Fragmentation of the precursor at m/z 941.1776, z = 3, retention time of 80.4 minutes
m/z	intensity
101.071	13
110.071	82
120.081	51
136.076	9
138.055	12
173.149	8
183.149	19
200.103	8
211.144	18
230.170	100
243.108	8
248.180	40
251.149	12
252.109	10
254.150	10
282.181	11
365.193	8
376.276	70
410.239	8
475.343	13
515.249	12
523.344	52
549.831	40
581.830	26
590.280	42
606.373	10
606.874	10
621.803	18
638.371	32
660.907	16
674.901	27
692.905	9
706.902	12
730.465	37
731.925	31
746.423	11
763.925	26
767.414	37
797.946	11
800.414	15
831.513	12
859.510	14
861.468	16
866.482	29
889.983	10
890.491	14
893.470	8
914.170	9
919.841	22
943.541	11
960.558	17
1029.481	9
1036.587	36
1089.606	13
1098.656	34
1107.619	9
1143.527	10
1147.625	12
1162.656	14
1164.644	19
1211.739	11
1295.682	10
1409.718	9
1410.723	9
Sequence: [+229.1629]-M[+15.9949]K[+229.1629]LEADLHNMQGLVEDFK[+229.1629] (99%)
Modified residues: a TMT 6/10/11-plex tag on the N-terminus, oxidation on M1, a TMT 6/10/11-plex tag on K2 and a TMT 6/10/11-plex tag on K18
Elemental formula: C116[13C]12H208N27[15N]3O36S2
Theoretical neutral mass: 2820.5123 Da
Error: -0.5 ppm
Share of listed intensity explained: 54%
Backbone bonds with an ion: 10 of 17
Protein match: Keratin 8 (krt8, I3JRI8)
Protein positions: 180-197
Species: Oreochromis niloticus
Annotation: intact tag at 230.17 | Imm-H at 110.07 | y1 at 376.28 | y2 at 523.34 | Imm-F at 120.08 | y4 at 767.41 | y7 at 1036.59 | b6-CH4SO at 1098.66 | y3 at 638.37 | y5 at 866.48 | b6++ at 581.83 | b9++ at 763.93 | p-CH4SO+++ at 919.84 | y8 at 1164.64 | b6 at 1162.66 | Imm-Q at 101.07 | b8++ at 706.90 | y8-NH3 at 1147.63 | b7-CH4SO at 1211.74 | y9 at 1295.68 | y10 isotope at 1410.72 | y10 at 1409.72 | internal LHN at 365.19 | b11++ at 893.47

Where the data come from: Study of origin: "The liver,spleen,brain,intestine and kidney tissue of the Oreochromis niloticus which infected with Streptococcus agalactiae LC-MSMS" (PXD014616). Derived from Oreochromis niloticus niloticus. Sample conditions: fraction: 10. Cleavage enzyme: trypsin. Note that the data were acquired on Q Exactive with HCD fragmentation.